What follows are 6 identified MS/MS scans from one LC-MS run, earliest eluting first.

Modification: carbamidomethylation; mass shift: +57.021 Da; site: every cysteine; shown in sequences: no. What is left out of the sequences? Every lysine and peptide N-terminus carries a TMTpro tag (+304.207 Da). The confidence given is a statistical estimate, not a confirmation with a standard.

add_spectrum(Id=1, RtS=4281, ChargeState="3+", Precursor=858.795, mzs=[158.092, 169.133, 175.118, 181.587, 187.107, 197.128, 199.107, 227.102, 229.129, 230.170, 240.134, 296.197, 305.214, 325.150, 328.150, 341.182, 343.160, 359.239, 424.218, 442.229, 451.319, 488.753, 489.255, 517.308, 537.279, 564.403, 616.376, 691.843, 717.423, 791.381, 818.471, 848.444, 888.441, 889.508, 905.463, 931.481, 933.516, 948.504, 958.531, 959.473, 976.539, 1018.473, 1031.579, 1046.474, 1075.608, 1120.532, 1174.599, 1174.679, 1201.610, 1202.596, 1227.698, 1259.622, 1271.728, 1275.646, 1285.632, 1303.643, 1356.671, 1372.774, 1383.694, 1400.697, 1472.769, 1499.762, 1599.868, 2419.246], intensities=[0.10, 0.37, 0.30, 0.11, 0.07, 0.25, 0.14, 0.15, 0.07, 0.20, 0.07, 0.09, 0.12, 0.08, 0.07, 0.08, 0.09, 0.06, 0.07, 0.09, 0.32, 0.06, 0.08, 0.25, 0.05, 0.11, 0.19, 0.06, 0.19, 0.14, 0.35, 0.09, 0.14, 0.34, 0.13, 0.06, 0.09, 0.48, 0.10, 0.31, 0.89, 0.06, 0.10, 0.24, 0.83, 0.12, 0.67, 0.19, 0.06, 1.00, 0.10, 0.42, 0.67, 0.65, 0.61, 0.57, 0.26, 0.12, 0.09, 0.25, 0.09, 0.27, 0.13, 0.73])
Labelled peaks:
1202.596  b8
976.539  y10
1075.608  y11
1174.599  a8
1271.728  y13
1275.646  a9
1285.632  b9-H2O
1303.643  b9
169.133  PV-CO internal
818.471  y8
889.508  y9
959.473  b6-NH3
175.118  y1
1499.762  b11
197.128  PV internal
1400.697  b10
517.308  y5
616.376  y6
717.423  y7
1174.679  y12
227.102  PE internal
199.107  TP internal
888.441  b5-NH3
905.463  b5
1372.774  y14
305.214  tag ion
958.531  y10-H2O
158.092  y1-NH3
848.444  b4
296.197  PVV internal
229.129  y2-NH3
187.107  VS internal
328.150  PET internal
691.843  b10-H2O^2
488.753  b6^2
359.239  y3
537.279  b7^2
Match: EREEGAPETPVVSATTVGTLAR (confidence 0.99)
Monoisotopic mass: 2573.3621 Da

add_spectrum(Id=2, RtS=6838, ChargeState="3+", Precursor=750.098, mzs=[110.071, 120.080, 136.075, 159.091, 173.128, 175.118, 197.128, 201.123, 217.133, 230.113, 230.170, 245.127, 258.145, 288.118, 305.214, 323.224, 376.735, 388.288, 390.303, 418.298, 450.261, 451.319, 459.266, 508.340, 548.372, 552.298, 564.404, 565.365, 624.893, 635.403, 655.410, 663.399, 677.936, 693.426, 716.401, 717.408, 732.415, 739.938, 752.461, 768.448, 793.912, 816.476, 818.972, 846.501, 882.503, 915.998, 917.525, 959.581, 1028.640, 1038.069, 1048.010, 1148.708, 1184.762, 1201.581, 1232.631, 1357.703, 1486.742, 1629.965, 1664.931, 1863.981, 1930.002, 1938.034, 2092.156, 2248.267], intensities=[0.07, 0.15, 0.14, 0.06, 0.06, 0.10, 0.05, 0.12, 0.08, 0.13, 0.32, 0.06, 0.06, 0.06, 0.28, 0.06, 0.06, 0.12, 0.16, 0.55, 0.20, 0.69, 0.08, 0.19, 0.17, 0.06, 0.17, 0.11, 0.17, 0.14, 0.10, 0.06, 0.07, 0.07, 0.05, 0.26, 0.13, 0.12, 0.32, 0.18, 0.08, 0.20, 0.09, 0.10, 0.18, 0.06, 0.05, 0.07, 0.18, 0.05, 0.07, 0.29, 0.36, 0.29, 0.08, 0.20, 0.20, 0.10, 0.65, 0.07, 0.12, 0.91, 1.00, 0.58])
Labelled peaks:
451.319  y1
2248.267  prec
418.298  b1
305.214  tag ion
1486.742  b11
1357.703  b10
564.404  y2
390.303  a1
120.080  imm. F
565.365  b2
693.426  b3
915.998  y14^2
Match: IFQALNGATDEVVLK and a sodium ion in place of a proton (+21.982 Da), position not fixed by the fragments (confidence 0.90)

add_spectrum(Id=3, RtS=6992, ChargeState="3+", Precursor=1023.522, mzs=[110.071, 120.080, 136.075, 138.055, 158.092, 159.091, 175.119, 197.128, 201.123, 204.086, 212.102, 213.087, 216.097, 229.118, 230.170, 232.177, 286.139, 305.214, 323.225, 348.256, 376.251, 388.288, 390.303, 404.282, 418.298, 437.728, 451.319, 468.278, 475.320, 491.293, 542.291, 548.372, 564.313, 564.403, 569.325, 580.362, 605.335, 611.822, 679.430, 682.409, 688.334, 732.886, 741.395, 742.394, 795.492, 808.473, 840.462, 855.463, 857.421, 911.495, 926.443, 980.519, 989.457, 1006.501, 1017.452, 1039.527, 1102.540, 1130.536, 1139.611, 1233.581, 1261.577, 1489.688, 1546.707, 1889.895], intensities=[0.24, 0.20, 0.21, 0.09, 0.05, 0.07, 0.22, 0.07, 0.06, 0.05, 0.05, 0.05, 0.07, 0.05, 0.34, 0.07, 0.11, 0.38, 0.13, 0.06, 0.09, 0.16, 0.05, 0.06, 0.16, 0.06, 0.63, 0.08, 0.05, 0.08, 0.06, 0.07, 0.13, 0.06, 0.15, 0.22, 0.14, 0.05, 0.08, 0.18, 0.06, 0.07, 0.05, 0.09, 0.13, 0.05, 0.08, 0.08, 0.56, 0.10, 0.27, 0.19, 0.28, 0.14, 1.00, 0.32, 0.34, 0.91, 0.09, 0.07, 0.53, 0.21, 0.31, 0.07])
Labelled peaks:
1017.452  b5
1130.536  b6
451.319  y1
857.421  b4
1261.577  b7
305.214  tag ion
1102.540  a6
1546.707  b10
989.457  a5
110.071  imm. H
580.362  y2
1489.688  b9
980.519  y6
605.335  b2
286.139  IDG internal
742.394  b3
491.293  b1
679.430  y3
1233.581  a7
216.097  SQ internal
159.091  imm. W
201.123  ID-CO internal
808.473  y4
229.118  ID internal
Match: WNHDCLMIDGLVSQLGDEVEK at M+2 (confidence 0.95)
Monoisotopic mass: 3065.5447 Da

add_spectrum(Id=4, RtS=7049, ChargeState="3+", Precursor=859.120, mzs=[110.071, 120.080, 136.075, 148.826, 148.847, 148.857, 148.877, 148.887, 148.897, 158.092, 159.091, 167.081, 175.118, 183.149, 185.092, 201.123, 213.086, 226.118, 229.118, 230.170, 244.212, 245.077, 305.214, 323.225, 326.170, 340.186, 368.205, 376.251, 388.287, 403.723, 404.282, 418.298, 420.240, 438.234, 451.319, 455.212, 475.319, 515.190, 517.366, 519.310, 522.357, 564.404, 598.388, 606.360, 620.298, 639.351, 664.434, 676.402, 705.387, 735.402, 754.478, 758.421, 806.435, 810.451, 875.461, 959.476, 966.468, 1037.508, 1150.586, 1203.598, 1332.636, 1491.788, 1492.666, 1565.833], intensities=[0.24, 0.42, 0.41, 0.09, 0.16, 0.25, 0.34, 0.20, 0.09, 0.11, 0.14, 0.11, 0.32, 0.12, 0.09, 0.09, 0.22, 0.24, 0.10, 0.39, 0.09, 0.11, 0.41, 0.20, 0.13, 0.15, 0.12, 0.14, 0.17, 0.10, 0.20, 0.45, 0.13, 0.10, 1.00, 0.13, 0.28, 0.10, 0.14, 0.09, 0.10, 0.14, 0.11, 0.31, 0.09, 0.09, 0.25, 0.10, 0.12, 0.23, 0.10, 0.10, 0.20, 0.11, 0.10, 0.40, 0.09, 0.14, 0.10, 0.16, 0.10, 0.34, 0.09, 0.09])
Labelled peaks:
305.214  tag ion
606.360  b3
475.319  b2
735.402  b4
806.435  b5
1037.508  b7
376.251  b1
1150.586  b8
966.468  b6
Match: AVMEACALLPDLEILPSGDRT (confidence 0.85)
Monoisotopic mass: 2574.3358 Da

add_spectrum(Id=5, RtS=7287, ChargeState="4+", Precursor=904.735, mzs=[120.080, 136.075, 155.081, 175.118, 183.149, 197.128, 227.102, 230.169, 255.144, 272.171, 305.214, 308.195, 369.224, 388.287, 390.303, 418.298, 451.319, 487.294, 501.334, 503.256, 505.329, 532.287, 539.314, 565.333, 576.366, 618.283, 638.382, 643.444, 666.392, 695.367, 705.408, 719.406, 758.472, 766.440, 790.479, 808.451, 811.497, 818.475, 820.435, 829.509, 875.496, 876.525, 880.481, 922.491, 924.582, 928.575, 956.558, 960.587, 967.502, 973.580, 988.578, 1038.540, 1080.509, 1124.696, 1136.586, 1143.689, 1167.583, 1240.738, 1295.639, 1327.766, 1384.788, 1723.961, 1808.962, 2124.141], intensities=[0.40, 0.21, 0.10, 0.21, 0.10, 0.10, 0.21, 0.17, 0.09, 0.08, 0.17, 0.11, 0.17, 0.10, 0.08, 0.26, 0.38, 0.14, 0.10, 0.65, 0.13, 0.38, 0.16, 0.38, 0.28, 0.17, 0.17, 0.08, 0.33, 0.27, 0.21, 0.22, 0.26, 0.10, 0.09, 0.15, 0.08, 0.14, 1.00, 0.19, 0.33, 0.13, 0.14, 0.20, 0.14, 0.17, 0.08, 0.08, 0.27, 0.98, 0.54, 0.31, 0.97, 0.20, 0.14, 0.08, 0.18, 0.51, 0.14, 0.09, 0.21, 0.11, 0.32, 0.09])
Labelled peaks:
820.435  b5
1080.509  y9
503.256  y4
120.080  imm. F
1038.540  b7
576.366  b3
967.502  b6
758.472  PIKD internal
175.118  y1
705.408  b4
829.509  PIKDA internal
1167.583  b8
305.214  tag ion
618.283  y5
928.575  PIKDAV internal
1295.639  b9
505.329  b2
2124.141  b14
643.444  PIK internal
Match: SLAEDFAEQPIKDAVITVPAFFN(deam)QAER (confidence 0.98)
Monoisotopic mass: 3614.9118 Da

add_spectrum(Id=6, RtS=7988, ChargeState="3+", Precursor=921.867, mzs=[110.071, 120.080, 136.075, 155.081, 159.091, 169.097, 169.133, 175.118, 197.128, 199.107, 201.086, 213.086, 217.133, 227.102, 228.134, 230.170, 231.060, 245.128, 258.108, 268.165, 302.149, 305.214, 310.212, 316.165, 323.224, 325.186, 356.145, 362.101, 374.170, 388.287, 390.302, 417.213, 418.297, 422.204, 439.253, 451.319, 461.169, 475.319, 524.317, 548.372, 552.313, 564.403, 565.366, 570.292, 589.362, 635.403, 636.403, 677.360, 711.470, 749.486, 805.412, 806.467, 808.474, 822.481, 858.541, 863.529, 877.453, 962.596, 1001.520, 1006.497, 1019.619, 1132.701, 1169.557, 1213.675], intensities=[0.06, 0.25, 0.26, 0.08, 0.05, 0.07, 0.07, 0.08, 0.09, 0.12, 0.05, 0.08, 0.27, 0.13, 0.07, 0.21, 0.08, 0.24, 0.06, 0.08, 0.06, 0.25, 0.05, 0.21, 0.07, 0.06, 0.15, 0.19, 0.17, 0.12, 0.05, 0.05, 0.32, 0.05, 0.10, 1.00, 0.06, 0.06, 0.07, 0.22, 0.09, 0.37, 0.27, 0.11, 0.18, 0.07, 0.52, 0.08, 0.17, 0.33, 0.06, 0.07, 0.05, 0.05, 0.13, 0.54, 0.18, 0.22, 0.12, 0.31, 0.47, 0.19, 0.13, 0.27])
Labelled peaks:
451.319  y1
863.529  b5
636.403  b3
1019.619  b7
564.403  y2
749.486  b4
418.297  b1
565.366  b2
217.133  PF-CO internal
1213.675  y7
120.080  imm. F
305.214  tag ion
245.128  PF internal
962.596  b6
316.165  PFA internal
1132.701  b8
711.470  y3
356.145  PEE internal
858.541  y4
227.102  PE internal
199.107  TP internal
268.165  GLP internal
228.134  LN internal
390.302  a1
417.213  PFAT internal
Match: LFALNVGLPFATPEEFFLK at M+2 (confidence 0.99)
Monoisotopic mass: 2760.5752 Da

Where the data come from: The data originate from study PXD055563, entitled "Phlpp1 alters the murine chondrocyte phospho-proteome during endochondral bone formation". The biological source of the sample is Mus musculus. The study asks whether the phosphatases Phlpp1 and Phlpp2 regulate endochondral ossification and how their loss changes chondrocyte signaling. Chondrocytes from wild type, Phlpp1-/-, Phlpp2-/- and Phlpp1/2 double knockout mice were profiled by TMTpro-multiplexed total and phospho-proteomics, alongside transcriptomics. Recorded for this sample: material: chondrocytes; extract: total protein (unenriched); fraction: 03. For digestion, trypsin was used. MS/MS acquired on Orbitrap Fusion Lumos.